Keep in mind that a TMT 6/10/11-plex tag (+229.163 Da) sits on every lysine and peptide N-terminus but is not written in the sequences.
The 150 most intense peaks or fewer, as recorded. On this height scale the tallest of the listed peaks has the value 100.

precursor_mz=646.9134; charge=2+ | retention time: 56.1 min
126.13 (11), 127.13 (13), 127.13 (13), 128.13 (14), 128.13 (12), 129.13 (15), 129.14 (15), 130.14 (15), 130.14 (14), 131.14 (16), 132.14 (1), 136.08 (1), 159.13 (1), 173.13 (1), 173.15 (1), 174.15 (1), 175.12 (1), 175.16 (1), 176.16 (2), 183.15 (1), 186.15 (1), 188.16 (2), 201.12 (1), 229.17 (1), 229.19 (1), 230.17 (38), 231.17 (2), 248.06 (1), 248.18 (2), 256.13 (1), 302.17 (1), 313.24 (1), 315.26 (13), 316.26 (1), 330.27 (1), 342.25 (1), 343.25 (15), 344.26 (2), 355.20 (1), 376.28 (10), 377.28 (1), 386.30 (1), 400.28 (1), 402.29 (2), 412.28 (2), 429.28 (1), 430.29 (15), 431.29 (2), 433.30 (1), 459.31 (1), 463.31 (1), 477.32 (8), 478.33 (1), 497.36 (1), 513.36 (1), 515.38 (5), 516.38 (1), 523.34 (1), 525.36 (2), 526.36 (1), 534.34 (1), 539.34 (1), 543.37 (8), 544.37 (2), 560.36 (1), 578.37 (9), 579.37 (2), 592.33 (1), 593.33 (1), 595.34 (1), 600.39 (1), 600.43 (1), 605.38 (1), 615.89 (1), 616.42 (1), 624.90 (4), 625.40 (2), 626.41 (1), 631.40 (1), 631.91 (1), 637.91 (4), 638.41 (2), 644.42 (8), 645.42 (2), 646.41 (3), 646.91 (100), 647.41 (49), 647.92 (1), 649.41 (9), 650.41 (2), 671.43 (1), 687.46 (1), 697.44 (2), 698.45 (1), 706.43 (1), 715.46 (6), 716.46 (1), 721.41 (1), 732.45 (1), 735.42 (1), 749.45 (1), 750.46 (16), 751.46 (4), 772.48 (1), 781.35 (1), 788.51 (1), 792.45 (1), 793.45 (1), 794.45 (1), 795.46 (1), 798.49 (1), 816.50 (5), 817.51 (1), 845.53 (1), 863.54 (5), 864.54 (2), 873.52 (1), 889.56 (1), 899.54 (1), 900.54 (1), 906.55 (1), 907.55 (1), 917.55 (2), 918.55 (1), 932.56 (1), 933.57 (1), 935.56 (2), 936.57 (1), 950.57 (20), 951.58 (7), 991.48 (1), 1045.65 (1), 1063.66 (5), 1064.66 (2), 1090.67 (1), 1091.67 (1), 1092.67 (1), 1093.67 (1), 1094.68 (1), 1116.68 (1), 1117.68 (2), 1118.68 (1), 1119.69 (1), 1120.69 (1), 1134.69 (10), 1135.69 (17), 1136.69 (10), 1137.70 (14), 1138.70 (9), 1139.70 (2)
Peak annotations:
  376.28 y1 +K
  477.32 y2 +T
  578.37 y3 +T
  649.41 y4 +A
  750.46 y5 +T
  863.54 y6 +I
  950.57 y7 +S
  343.25 b1 +I
  430.29 b2 +S
  543.37 b3 +I
  644.42 b4 +T
  715.46 b5 +A
  816.50 b6 +T
  917.55 b7 +T
  459.31 y2-18
  560.36 y3-18
  631.40 y4-18
  732.45 y5-18
  845.53 y6-18
  932.56 y7-18
  412.28 b2-18
  525.36 b3-18
  697.44 b5-18
  798.49 b6-18
  899.54 b7-18
  315.26 a1
  402.29 a2
  515.38 a3
  616.42 a4
  687.46 a5
  788.51 a6
  889.56 a7
  637.91 prec-18(2+)
  646.91 prec(2+)
  173.13 int. SI-28
  201.12 int. SI
  302.17 int. SIT
  230.17 intact tag
  126.13 reporter ion
  127.13 reporter ion
  127.13 reporter ion
  128.13 reporter ion
  128.13 reporter ion
  129.13 reporter ion
  129.14 reporter ion
  130.14 reporter ion
  130.14 reporter ion
  131.14 reporter ion
  132.14 reporter ion isotope
  231.17 intact tag isotope
  316.26 a1 isotope
  344.26 b1 isotope
  377.28 y1 isotope
  431.29 b2 isotope
  478.33 y2 isotope
  516.38 a3 isotope
  526.36 b3-18 isotope
  544.37 b3 isotope
  579.37 y3 isotope
  638.41 prec-18(2+) isotope
  645.42 b4 isotope
  647.41 prec(2+) isotope
  647.92 prec(2+) 2nd isotope
  650.41 y4 isotope
  698.45 b5-18 isotope
  716.46 b5 isotope
  751.46 y5 isotope
  817.51 b6 isotope
  864.54 y6 isotope
  900.54 b7-18 isotope
  918.55 b7 isotope
  933.57 y7-18 isotope
  951.58 y7 isotope
Proposed sequence: ISITATTK
Posterior probability: 99%
Alternative assignments: none
Formula: C52[13C]8H107N11[15N]2O17
Precursor mass error: +0.4 ppm
Intensity explained: 81%
Measured neutral mass: 1291.812 Da
Order taken from the database: none

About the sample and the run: The analysed material came from Drosophila melanogaster. The sample: run type: fraction series; strain: w1118; material: thorax (skeletal muscle), male; mixed conditions: age 1 week and 8 weeks; fraction: 7. Digestion was done with trypsin. Spectra were recorded on Orbitrap Fusion using HCD fragmentation.